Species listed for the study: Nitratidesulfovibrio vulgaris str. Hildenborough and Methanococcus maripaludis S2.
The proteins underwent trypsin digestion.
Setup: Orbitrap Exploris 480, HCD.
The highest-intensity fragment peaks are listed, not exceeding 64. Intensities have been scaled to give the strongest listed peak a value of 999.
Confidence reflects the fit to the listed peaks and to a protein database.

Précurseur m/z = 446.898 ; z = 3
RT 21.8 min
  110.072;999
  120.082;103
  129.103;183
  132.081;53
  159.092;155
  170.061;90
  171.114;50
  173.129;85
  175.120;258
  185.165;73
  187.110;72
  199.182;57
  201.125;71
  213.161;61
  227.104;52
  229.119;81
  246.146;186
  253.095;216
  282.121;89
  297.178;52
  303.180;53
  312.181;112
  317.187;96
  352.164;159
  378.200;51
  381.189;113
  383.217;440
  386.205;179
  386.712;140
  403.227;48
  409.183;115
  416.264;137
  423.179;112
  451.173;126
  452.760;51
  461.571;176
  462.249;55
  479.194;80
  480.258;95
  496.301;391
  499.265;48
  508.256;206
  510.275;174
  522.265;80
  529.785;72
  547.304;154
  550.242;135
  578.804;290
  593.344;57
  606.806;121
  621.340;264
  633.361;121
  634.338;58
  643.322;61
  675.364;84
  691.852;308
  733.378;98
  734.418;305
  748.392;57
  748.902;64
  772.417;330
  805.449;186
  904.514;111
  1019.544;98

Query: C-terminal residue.
Residue: arginine (R).

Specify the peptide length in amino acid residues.
It contains 11 residues.

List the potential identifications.
WGSHVPQMLQR
Chance of being right: 99%

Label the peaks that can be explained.
110.072 immonium H, 772.417 y6, 175.120 y1, 159.092 immonium W, 547.304 y4, 386.712 y6 2+, 416.264 y3, 381.189 internal GSHV, 282.121 internal GSH, 675.364 y5, 462.249 internal HVPQ, 303.180 y2, 378.200 y6-NH3 2+
Apparently also in the isolation window: LGVDHVILPEHDVATHLAHR/5 at m/z 446.65, with 171.114 b2, 312.181 y2, 383.217 y3, 496.301 y4, 522.265 b5, 621.340 b6, 633.361 y5, 734.418 b7, 805.449 y7, 904.514 y8, 1019.544 y9